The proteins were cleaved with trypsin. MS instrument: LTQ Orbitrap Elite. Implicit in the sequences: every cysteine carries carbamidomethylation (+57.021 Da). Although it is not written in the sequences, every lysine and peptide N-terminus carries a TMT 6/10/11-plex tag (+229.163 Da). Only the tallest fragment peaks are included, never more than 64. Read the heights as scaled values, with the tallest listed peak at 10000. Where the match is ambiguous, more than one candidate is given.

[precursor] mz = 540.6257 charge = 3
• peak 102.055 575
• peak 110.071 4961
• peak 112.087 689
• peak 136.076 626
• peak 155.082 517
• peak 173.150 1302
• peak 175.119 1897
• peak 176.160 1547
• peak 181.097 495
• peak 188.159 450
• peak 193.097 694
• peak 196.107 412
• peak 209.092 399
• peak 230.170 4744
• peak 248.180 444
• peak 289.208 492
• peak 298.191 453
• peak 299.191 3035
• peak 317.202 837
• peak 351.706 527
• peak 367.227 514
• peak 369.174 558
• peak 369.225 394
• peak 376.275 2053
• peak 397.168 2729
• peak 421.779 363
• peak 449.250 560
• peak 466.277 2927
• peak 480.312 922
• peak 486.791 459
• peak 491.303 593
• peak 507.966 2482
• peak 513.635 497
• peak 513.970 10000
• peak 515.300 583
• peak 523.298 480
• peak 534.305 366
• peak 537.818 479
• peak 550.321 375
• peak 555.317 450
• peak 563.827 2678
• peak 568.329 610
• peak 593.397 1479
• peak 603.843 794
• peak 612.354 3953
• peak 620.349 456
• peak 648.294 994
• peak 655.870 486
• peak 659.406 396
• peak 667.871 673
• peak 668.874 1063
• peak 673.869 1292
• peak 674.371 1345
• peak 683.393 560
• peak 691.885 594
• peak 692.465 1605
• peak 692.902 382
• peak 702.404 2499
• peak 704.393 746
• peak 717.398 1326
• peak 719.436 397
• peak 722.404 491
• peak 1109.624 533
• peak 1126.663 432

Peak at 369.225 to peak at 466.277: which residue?
Observed 97.052, residue mass 97.053, matched to proline (P).

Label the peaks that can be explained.
  230.170 whole tag
  612.354 y12(2+)
  466.277 y4
  397.168 b1
  563.827 y11(2+)
  702.404 y6-NH3
  507.966 precursor-H3PO4(3+)
  175.119 y1
  648.294 b4
  603.843 y12-NH3(2+)
  704.393 b6-H3PO4
  112.087 imm. R-NH3
  515.300 y10(2+)
  449.250 y4-NH3
  369.174 a1
  1109.624 y11-NH3
  351.706 y6-NH3(2+)
  486.791 y9(2+)
  555.317 y11-NH3(2+)
  719.436 y6
  369.225 y3
  550.321 b4-H3PO4

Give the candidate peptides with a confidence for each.
  S[+79.9663]PPGPGVPRPPPR (confidence 99%)

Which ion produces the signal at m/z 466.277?
The peak at m/z 466.277 is the ion y4, which here means the last 4 residues (PPPR), charge 1+.

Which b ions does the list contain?
b1 and b4.